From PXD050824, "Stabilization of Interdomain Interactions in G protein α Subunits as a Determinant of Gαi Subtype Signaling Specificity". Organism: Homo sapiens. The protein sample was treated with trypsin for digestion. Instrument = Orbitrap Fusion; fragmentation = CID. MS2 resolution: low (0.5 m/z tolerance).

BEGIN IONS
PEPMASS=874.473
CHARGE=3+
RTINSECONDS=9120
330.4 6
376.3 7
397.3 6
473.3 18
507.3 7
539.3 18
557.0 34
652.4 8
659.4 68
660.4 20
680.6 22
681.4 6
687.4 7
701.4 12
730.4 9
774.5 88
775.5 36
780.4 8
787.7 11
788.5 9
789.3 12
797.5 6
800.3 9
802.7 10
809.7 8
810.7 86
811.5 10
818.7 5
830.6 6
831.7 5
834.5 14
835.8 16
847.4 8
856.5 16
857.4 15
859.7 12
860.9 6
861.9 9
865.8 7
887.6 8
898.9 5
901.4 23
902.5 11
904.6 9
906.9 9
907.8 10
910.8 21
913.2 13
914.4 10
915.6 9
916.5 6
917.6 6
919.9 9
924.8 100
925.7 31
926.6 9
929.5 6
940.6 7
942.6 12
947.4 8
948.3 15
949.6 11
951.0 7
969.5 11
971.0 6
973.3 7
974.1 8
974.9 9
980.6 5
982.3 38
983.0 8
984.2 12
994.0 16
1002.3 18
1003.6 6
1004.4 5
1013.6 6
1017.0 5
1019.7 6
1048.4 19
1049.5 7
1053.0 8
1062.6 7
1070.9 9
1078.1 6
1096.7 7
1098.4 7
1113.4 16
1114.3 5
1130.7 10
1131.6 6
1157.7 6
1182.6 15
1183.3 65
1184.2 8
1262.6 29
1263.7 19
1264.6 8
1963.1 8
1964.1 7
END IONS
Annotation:
b14^2 924.8
y5 774.5
b12^2 810.7
y4 659.4
b15^2 982.3
y5 13C 775.5
b11 1262.6
b8 901.4
y8^2 680.6
y4 13C 660.4
b9 1048.4
b11 13C 1263.7
y7 1002.3
y15^2 1113.4
b8 13C 902.5
y10^2 787.7
y9^2 730.4
y13^2 974.9
y16^3 780.4
y6 887.6
b15 1963.1
b15 13C 1964.1
y1 376.3
b9 13C 1049.5
b4 397.3
y4^2 330.4
ID: [Acetyl]-AGILFEDIFDVK[TMT6plex]DIDPEGK[TMT6plex], confident
Formula: C115[13C]8H191N23[15N]2O37
Theoretical neutral mass: 2620.4042 Da
Share of listed intensity explained: 47%
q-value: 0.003
Protein match: DNA-directed RNA polymerases I, II, and III subunit RPABC3 (POLR2H, P52434)
Protein positions: 2-20
Precursor neutral mass: 2620.397 Da